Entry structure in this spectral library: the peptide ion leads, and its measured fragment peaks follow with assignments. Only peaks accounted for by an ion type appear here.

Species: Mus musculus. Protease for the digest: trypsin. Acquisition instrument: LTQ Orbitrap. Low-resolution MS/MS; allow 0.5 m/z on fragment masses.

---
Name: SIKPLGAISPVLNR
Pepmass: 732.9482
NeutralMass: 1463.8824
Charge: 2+
peak_mz: [539.32, 568.94, 580.38, 596.41, 598.30, 599.35, 633.10, 685.37, 686.39, 724.12, 798.51, 799.53, 867.47, 869.56, 870.54, 926.59, 927.56, 1039.61, 1040.66, 1136.73, 1137.68]
height: [4, 15, 5, 5, 9, 4, 60, 21, 6, 10, 15, 5, 3, 9, 4, 19, 7, 4, 3, 100, 56]
ann: ["b5", "y11++", "y5-H2O", "b6", "y5", "y5 13C", "y12++", "y6", "y6 13C", "prec-H2O++", "y7", "y7 13C", "b9", "y8", "y8 13C", "y9", "y9 13C", "y10", "y10 13C", "y11", "y11 13C"]
Match probability: 99%

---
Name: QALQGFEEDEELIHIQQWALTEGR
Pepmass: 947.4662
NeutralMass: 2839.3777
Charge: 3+
peak_mz: [313.17, 462.19, 575.31, 646.38, 669.84, 726.56, 783.15, 811.45, 832.45, 843.62, 881.55, 969.67, 1000.42, 1034.33, 1088.64, 1098.87, 1258.65, 1264.86, 1296.57, 1321.22, 1338.63]
height: [5, 6, 7, 11, 27, 9, 12, 33, 12, 28, 26, 18, 5, 47, 34, 100, 10, 39, 22, 40, 13]
ann: ["b3", "y4", "y5", "y6", "y11++", "y12++", "y13++", "b14-H2O++", "y7", "y21+++", "y22+++", "y16++", "b9-H2O", "y17++", "y9", "y18++", "b11-H2O", "y21++", "b22-H2O++ or b22-NH3++", "y22++", "y11"]
Match probability: 99%

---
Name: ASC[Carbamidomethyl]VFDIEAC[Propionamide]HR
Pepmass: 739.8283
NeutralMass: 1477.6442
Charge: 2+
peak_mz: [301.09, 312.16, 319.06, 390.20, 418.23, 486.28, 487.24, 531.42, 547.33, 557.36, 558.36, 565.36, 580.82, 661.16, 680.42, 681.43, 686.40, 687.45, 730.95, 775.45, 793.55, 794.58, 799.49, 800.48, 904.52, 914.53, 915.49, 922.47, 993.58, 1061.62, 1062.58, 1160.71, 1161.70, 1304.67, 1305.65]
height: [16, 14, 9, 6, 14, 32, 9, 13, 8, 66, 20, 7, 10, 71, 19, 9, 91, 37, 62, 8, 11, 6, 72, 29, 13, 74, 35, 8, 6, 100, 59, 16, 12, 7, 5]
ann: ["b3-H2O", "y2", "b3", "a4", "b4", "y3", "y3 13C", "y8++", "b5-H2O", "y4", "y4 13C", "b5", "y9++", "y10++", "b6", "b6 13C", "y5", "y5 13C", "prec-H2O++", "b7-H2O", "b7", "b7 13C", "y6", "y6 13C", "b8-H2O", "y7", "y7 13C", "b8", "b9", "y8", "y8 13C", "y9", "y9 13C", "b11", "b11 13C"]
Match probability: 90%